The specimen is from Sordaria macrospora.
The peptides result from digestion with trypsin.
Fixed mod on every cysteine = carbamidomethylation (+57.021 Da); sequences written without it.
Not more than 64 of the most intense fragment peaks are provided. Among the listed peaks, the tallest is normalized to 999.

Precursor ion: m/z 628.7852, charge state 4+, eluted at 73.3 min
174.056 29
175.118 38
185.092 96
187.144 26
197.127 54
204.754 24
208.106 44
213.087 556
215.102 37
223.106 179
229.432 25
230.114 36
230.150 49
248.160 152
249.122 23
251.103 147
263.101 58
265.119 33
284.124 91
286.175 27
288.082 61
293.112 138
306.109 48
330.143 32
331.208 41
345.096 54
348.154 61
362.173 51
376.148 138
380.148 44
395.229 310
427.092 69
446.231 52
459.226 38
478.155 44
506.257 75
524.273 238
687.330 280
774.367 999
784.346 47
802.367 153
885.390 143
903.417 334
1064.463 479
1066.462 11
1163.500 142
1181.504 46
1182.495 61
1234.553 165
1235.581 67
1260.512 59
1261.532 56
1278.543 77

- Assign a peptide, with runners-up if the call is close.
  GDDW[+3.9949]KPVFDVAPDYESYEFTK
Confidence: 0.90

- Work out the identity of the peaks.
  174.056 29 n/a
175.118 38 n/a
185.092 96 int(PD-CO)
187.144 26 n/a
197.127 54 int(PV)
204.754 24 n/a
208.106 44 n/a
213.087 556 int(PD)
215.102 37 int(DV)
223.106 179 int(SY-CO)
229.432 25 n/a
230.114 36 n/a
230.150 49 y2-H2O
248.160 152 y2
249.122 23 int(FT)
251.103 147 int(SY)
263.101 58 int(FD)
265.119 33 int(YE-CO)
284.124 91 int(APD)
286.175 27 n/a
288.082 61 b3
293.112 138 int(YE)
306.109 48 int(DW[+3.9949])
330.143 32 n/a
331.208 41 n/a
345.096 54 n/a
348.154 61 n/a
362.173 51 int(VFD)
376.148 138 int(PDY)
380.148 44 n/a
395.229 310 y3
427.092 69 n/a
446.231 52 n/a
459.226 38 int(PVFD)
478.155 44 b4
506.257 75 y4-H2O
524.273 238 y4
687.330 280 y5
774.367 999 y6
784.346 47 n/a
802.367 153 b7
885.390 143 y7-H2O
903.417 334 y7
1064.463 479 b9
1066.462 11 y8
1163.500 142 y9-H2O
1181.504 46 y9
1182.495 61 n/a
1234.553 165 b11
1235.581 67 n/a
1260.512 59 n/a
1261.532 56 y10-NH3
1278.543 77 y10

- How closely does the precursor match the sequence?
  Calc. m/z 628.7852, error 0.0 ppm.